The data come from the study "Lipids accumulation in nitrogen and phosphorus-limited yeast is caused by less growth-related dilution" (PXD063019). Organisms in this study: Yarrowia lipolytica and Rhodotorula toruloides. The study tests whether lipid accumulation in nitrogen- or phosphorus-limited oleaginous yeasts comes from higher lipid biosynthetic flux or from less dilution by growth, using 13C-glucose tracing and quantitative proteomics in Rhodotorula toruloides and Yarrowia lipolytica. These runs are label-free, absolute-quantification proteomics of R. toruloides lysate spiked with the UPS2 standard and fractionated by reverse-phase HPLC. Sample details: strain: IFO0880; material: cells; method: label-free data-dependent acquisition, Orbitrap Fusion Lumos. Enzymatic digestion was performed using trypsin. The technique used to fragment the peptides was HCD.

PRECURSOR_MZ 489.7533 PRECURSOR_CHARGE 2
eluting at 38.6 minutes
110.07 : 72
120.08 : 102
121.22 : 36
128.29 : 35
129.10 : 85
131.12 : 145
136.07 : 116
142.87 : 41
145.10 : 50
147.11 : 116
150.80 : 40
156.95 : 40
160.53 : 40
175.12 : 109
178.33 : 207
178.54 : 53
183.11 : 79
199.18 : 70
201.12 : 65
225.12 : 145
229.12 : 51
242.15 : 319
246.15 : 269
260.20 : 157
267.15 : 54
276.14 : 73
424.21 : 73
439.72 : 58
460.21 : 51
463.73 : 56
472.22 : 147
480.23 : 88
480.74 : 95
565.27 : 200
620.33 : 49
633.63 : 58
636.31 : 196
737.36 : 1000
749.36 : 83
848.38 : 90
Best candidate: LQTAGFDAR, probability 99%
PTMs: none
Monoisotopic mass: 977.4930 Da
Precursor mass error: -1.0 ppm
Explained intensity: 52%
Peptide ends: one end was not made by the enzyme
Order taken from the database: L1-Q2, G5-D7
Annotated peaks: 120.08 imm F, 175.12 y_1, 225.12 b_2-NH3, 242.15 b_2, 246.15 y_2, 276.14 internal AGF, 424.21 y_8-H2O++, 565.27 y_5, 636.31 y_6, 737.36 y_7